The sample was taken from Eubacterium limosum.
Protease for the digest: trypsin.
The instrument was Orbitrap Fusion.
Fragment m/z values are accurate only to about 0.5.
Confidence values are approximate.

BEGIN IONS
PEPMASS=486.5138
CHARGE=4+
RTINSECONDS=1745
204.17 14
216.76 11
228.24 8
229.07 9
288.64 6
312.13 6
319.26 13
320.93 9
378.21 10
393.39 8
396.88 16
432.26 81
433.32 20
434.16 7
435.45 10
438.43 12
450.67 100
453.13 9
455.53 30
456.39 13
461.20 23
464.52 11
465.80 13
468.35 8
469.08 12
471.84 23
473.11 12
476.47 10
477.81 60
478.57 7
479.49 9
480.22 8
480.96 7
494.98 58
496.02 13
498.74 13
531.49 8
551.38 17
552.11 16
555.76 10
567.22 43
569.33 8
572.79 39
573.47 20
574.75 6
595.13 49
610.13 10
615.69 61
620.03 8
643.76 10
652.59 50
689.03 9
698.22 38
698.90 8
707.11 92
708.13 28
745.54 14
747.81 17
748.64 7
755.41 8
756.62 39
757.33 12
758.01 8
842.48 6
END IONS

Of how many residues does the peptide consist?
Peptide length = 18 residues.

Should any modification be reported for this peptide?
Negative.

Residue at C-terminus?
Lysine [K].

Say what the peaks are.
204.17	y(2)
216.76	y(4)^2
228.24	b(2)
319.26	y(3)
320.93	b(6)^2
378.21	b(7)^2
432.26	y(4)
433.32	y(4) 13C
494.98	y(9)^2
531.49	y(5)
551.38	y(10)^2 or b(5)-H2O
569.33	b(5)
572.79	y(16)^3
595.13	y(11)^2
615.69	y(17)^3
652.59	y(12)^2
707.11	b(13)^2
745.54	y(14)^2
755.41	b(7)
756.62	b(14)^2
842.48	b(8)

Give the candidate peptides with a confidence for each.
VKPEDADSIIKDTVLDGK (near certain)

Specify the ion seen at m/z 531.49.
The ion observed at m/z 531.49 is y(5). It represents the last 5 residues (VLDGK), charge 1+.

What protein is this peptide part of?
NADH dehydrogenase (B2M23_16040, A0AAC9W4I4), residues 69 to 86; it is shared, with other genes numbering 1.

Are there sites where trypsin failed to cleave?
Yes, 1; the enzyme did not cut after K11.